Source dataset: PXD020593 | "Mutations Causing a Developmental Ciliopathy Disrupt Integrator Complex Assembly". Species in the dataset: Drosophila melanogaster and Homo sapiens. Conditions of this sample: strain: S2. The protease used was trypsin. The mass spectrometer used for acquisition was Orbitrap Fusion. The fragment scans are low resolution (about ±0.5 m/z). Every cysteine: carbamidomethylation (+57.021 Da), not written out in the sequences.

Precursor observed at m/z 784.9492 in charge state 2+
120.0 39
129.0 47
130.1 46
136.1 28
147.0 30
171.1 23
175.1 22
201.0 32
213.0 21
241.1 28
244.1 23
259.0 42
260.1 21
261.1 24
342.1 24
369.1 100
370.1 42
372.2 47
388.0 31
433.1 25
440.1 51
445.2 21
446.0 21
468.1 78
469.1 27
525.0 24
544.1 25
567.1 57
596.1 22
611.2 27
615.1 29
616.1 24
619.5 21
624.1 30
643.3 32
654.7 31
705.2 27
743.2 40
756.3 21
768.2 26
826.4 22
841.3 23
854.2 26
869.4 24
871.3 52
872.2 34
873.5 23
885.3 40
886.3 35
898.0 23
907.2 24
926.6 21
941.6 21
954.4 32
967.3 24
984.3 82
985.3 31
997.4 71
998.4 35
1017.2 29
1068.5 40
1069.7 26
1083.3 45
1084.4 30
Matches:
1. EEELAGAILVVLANK, firm
Mods: none; Chemical formula: C70H121N17O23; Calculated monoisotopic mass: 1567.8821 Da; Precursor error: +1.1 ppm; Explained intensity: 24%; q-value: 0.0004; Species: Drosophila melanogaster; Precursor neutral mass: 1567.884 Da; Stretches of unproven order: G6-A7, L12-A13
Peak assignments:
147.0 → y(1)
261.1 → y(2)
445.2 → y(4)
643.3 → y(6)
756.3 → y(7)
869.4 → y(8)
997.4 → y(10)
1068.5 → y(11)
259.0 → b(2)
388.0 → b(3)
129.0 → y(1)-H2O
241.1 → b(2)-H2O
611.2 → b(6)-H2O
544.1 → y(5) or a(5)
998.4 → y(10) 13C
1069.7 → y(11) 13C